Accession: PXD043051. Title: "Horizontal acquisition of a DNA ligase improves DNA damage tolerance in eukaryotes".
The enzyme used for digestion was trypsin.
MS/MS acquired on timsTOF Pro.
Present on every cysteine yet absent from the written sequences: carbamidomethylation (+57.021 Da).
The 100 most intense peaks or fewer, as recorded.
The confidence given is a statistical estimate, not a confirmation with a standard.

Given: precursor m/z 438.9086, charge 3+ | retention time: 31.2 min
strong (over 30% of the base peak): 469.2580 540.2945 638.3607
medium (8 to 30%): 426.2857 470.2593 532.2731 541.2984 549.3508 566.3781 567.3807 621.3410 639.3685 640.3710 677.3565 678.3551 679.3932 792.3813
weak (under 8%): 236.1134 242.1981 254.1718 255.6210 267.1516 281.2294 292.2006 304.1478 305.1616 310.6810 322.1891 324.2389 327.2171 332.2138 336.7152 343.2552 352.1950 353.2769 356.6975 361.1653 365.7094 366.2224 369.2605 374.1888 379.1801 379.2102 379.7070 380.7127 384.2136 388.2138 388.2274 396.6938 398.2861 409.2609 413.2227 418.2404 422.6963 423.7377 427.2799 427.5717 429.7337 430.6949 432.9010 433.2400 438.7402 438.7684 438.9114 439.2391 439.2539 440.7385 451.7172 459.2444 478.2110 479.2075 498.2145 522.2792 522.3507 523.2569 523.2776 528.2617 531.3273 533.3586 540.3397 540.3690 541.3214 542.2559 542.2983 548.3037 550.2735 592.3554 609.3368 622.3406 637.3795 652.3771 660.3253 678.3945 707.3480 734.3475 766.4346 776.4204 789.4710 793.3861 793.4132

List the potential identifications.
RIVGPDHAFFR - 0.99

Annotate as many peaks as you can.
- b6, 638.3607
- y4, 540.2945
- y3, 469.2580
- y4+i, 541.2984
- b4, 426.2857
- b6+i, 639.3685
- y3+i, 470.2593
- b6-17, 621.3410
- y5, 677.3565
- y6, 792.3813
- y5+i, 678.3551
- b6+2i, 640.3710
- b7(2+), 388.2138
- b4-17, 409.2609
- a4, 398.2861
- b3, 369.2605
- y4+2i, 542.2983
- p-17(3+), 433.2400
- y2, 322.1891
- b7-18(2+), 379.2102
- a2, 242.1981
- p(3+), 438.9114
- y2-17, 305.1616
- b8(2+), 423.7377
- y6+i, 793.3861
- y6(2+), 396.6938
- b7-17(2+), 379.7070
- y9(2+), 523.2569
- b6-17+i, 622.3406
- p-18(3+), 432.9010
- y5-17, 660.3253
- b6-18(2+), 310.6810